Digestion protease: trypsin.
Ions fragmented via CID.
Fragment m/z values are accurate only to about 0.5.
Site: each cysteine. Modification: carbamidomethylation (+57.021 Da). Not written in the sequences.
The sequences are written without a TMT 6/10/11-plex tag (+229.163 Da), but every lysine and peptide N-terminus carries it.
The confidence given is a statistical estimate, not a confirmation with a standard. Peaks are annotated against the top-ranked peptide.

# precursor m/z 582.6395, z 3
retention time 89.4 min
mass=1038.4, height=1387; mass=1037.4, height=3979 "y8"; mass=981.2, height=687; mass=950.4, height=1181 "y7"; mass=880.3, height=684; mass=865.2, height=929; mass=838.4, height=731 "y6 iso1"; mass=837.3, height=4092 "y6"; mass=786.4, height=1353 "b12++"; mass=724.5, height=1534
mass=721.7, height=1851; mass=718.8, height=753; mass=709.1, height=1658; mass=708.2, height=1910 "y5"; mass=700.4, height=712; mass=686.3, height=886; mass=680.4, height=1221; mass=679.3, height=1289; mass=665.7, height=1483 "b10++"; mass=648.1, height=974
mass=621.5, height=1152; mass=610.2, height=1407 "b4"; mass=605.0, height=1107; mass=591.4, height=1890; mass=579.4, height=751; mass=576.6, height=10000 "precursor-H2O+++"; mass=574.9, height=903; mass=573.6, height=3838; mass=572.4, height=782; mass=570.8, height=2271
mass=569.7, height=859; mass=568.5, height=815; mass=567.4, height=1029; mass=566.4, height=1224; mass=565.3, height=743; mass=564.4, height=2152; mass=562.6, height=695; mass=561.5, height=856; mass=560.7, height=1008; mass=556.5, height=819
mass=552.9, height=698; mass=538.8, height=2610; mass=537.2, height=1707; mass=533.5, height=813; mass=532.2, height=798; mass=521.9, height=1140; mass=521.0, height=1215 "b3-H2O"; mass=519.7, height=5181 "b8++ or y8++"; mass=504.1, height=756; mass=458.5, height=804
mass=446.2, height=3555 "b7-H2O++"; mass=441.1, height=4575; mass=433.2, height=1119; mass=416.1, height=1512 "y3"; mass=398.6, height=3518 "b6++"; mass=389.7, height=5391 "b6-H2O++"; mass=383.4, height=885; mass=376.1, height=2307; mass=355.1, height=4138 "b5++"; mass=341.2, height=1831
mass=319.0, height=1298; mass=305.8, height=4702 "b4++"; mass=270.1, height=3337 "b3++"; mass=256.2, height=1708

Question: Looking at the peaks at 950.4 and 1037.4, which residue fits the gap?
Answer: The spacing of 87.0 matches serine (S), whose residue mass is 87.0.

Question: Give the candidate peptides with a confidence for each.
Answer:
  DGHAVSIEEYLQR [high]